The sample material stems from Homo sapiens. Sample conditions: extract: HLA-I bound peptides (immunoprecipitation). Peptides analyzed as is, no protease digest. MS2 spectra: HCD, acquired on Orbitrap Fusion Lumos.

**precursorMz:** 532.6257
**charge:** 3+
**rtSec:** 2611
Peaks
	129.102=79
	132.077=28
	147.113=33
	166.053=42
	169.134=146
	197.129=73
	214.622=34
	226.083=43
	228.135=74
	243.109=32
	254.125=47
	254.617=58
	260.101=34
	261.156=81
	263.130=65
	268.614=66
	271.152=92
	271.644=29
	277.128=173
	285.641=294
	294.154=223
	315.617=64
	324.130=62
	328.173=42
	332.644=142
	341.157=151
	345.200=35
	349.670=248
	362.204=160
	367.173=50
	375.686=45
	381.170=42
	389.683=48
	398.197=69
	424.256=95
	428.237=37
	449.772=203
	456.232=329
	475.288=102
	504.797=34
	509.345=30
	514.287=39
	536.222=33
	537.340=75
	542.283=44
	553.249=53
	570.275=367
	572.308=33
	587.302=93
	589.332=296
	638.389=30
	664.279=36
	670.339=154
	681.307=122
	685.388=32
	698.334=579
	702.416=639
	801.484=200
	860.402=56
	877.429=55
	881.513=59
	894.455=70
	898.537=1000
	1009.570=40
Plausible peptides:
#1 NRGQNQPVLNITNK (prob. 99%)
PTMs: none | Formula: C66H114N24O22 | Calculated mass: 1594.8540 Da | Error: +0.8 ppm | Share of listed intensity explained: 83% | Source protein: Carbamoyl-phosphate synthase [ammonia], mitochondrial (CPS1, P31327) | Residues: 315-328 | Species: Homo sapiens | Measured neutral mass: 1594.855 Da | Stretches of unproven order: N1-R2
Fragment ions:
129.10: y1-H2O+
147.11: y1+
169.13: int PV-CO
197.13: int PV
228.14: int LN
243.11: int QN
254.13: b2-NH3+
261.16: y2+
271.15: b2+
277.13: b5-NH3++
285.64: b5++
328.17: b3+
341.16: b6-NH3++
349.67: b6++
362.20: y3+
389.68: b7-NH3++
398.20: b7++
424.26: int PVLN
428.24: a4+
449.77: y8++
456.23: b4+
475.29: y4+
504.80: y9-H2O++
537.34: int PVLNI
542.28: a5+
553.25: b5-NH3+
570.28: b5+
572.31: y5-NH3+
589.33: y5+
638.39: int PVLNIT
670.34: a6+
681.31: b6-NH3+
685.39: y6-NH3+
698.33: b6+
702.42: y6+
801.48: y7+
877.43: b8-NH3+
881.51: y8-NH3+
894.46: b8+
898.54: y8+
1009.57: y9-NH3+